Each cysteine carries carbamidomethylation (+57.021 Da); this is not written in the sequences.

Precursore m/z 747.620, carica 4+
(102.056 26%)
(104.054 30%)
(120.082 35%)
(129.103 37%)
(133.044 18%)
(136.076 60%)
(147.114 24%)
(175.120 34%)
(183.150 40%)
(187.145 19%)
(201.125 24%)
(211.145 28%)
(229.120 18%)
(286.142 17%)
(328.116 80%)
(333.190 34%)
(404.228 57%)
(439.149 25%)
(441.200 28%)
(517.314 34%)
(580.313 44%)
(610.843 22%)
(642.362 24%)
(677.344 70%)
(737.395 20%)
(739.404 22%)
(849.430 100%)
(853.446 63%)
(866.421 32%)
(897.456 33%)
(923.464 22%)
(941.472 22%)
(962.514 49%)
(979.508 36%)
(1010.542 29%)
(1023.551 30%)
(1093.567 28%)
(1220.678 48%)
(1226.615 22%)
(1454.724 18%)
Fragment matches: y1 +R = 175.120, y3 +AS = 333.190, y4 +A = 404.228, y5 +L = 517.314, y6 +C = 677.344, y8 +TA = 849.430, y9 +L = 962.514, b2 +LS = 201.125, b5 +LHE = 580.313, b8 +PYT = 941.472, b11 +VEG = 1226.615, b13 +VE = 1454.724, b8-H2O = 923.464, internal VE = 229.120, internal VEG = 286.142, internal PDD = 328.116, internal VEPD = 441.200, imm(E) = 102.056, imm(M) = 104.054, imm(C(cam)) = 133.044, imm(Y) = 136.076
First choice: LSLHEPYTVEGVEPDDLMLTACLAASR
P(correct): 0.99
Chemical formula: C129H207N33O44S2; Intensity explained: 58%; Cleavages seen: 12 of 26; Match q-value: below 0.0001; Order not fixed by the main ion series: L1-S2, L3-E5, P6-T8, V9-G11, V12-E13, P14-M18, T20-A21, A25-S26

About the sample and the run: Sample from Candida albicans. The sample: material: isolated mitochondria; extract: FASP trypsin digest. The proteins were cleaved with trypsin. Setup: LTQ Orbitrap Elite, HCD.